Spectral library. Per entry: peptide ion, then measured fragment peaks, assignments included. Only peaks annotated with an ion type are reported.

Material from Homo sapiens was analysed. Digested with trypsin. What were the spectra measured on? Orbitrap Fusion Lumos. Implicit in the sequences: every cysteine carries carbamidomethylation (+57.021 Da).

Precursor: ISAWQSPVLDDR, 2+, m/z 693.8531
[158.092] 12 y1-NH3; [159.092] 44 Imm-W; [175.119] 56 y1;
[183.113] 17 b2-H2O; [201.123] 18 b2; [254.150] 28 b3-H2O;
[290.145] 41 y2; [714.378] 59 y6; [801.409] 100 y7;
[912.443] 34 y8-NH3; [929.469] 59 y8; [1115.547] 22 y9;
[1186.593] 14 y10; [1273.615] 13 y11
Posterior probability: 99%

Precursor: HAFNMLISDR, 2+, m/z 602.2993
[110.071] 64 Imm-H; [120.081] 2 Imm-F; [158.092] 2 y1-NH3;
[175.119] 26 y1; [181.108] 37 a2; [209.103] 76 b2;
[262.118] 2 internal FN; [273.119] 2 y2-NH3; [290.145] 1 y2;
[333.154] 2 internal AFN; [338.161] 18 b3-H2O; [356.172] 6 b3;
[359.173] 1 internal NML; [360.151] 3 y3-NH3; [377.178] 7 y3;
[393.159] 3 internal FNM; [464.197] 1 internal AFNM; [470.214] 4 b4;
[472.259] 2 internal NMLI; [473.235] 2 y4-NH3; [490.261] 6 y4;
[506.240] 2 b9-H2O^2+; [525.255] 2 y9-NH3^2+; [593.294] 13 parent-H2O^2+;
[697.309] 1 b6-NH3; [714.336] 3 b6; [734.383] 9 y6;
[827.422] 3 b7; [831.402] 4 y7-NH3; [848.425] 28 y7;
[977.480] 1 y8-H2O; [978.470] 3 y8-NH3; [995.492] 100 y8;
[1011.463] 1 b9-H2O; [1029.485] 2 b9; [1048.528] 1 y9-H2O;
[1049.502] 3 y9-NH3; [1066.528] 65 y9
Posterior probability: 99%

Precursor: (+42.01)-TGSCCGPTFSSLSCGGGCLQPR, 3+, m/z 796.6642
[175.118] 14 y1; [183.076] 14 b2-H2O; [218.059] 5 internal CG;
[238.119] 3 internal GPT-H2O; [248.070] 8 internal SC; [255.145] 7 y2-NH3;
[256.130] 4 internal GPT; [260.125] 11 a3; [270.109] 9 b3-H2O;
[272.171] 81 y2; [288.119] 15 b3; [400.230] 25 y3;
[430.140] 12 b4-H2O; [448.151] 4 b4; [502.723] 6 y9^2+;
[513.313] 14 y4; [673.344] 12 y5; [730.365] 13 y6;
[787.389] 30 y7; [844.408] 89 y8; [992.363] 7 b9-H2O;
[1004.437] 62 y9; [1091.470] 100 y10; [1204.558] 16 y11;
[1291.589] 16 y12; [1378.612] 19 y13
Posterior probability: 99%